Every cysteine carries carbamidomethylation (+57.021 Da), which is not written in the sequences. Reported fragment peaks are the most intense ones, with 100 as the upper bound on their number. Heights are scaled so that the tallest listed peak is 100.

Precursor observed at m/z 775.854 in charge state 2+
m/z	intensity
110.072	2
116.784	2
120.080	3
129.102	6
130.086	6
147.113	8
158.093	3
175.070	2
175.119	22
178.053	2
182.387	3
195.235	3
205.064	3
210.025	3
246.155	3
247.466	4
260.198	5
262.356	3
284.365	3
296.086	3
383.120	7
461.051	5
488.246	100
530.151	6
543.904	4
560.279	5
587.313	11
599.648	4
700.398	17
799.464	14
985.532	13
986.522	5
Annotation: y1 +R 175.119 | y4 +PTD 488.246 | y5 +V 587.313 | y6 +L 700.398 | y7 +V 799.464 | y9 +GE 985.532 | y1-NH3 158.093 | int M[Oxidation]G 205.064
Proposed sequence: ESDSM[Oxidation]GEVLVPTDR
Reliability: strong, 90%
Next best: none close
Calculated monoisotopic mass: 1549.6930 Da
Explained intensity: 65%
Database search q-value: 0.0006
Source protein: Fumarate hydratase class II (fumC, Q31PI2)
Protein's organism: Synechococcus elongatus

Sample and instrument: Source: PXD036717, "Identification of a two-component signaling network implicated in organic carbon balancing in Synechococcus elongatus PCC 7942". The sample was obtained from Synechococcus elongatus PCC 7942 = FACHB-805. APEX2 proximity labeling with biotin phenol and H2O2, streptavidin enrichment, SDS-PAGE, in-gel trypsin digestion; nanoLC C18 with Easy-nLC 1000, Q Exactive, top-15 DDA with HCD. The sample: strain: PCC 7942; material: cells; genotype: sucrose export strain (CscB-SPS); extract: streptavidin-enriched biotinylated proteins; comparison: RpaA-APEX2 bait versus parent strain without fusion. Proteolysis was carried out with trypsin. Instrument = Q Exactive. Note that fragments of known charge are reported as if singly charged.